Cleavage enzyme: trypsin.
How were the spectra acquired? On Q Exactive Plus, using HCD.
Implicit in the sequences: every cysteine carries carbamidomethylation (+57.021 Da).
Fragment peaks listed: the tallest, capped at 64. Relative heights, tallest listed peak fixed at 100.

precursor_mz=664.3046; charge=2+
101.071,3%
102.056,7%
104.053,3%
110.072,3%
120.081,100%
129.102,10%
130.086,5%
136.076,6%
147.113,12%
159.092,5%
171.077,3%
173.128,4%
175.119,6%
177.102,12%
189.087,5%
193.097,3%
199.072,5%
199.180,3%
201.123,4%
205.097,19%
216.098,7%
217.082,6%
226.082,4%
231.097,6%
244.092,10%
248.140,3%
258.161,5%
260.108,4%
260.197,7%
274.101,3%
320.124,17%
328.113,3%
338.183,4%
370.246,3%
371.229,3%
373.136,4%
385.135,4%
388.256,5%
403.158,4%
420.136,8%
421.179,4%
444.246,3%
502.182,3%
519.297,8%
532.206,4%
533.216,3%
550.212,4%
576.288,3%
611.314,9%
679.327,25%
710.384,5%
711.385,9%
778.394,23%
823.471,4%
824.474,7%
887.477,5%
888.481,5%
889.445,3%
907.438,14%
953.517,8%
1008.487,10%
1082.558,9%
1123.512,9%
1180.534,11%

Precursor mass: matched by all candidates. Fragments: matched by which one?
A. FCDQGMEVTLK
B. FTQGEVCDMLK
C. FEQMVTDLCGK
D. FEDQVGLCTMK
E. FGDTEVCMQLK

Final answer: E, FGDTEVCMQLK. In terms of matched b and y ions, the counts are 3 for A, 3 for B, 2 for C, 2 for D and 13 for E.

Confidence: 99%
Peak annotations: immonium Q at 101.07, immonium E at 102.06, immonium M at 104.05, immonium F at 120.08, y1-18 at 129.10, y1-17 at 130.09, y1 at 147.11, a2 at 177.10, DT-28 internal at 189.09, DT-18 internal at 199.07, b2 at 205.10, DT internal at 217.08, TE internal at 231.10, VC internal at 260.11, y2 at 260.20, GDT internal at 274.10, b3 at 320.12, y3-18 at 370.25, y3-17 at 371.23, y3 at 388.26, b4-18 at 403.16, CMQ internal at 420.14, y4 at 519.30, b5-18 at 532.21, b5 at 550.21, y5 at 679.33, y6 at 778.39, y7 at 907.44, y8 at 1008.49, y9 at 1123.51, y10 at 1180.53
Probably co-isolated: NEEELVTFTSR (2+, m/z 662.82): y1 at 175.12, b2 at 244.09, b3 at 373.14, b4 at 502.18, y5 at 611.31, y6 at 710.38, y7 at 823.47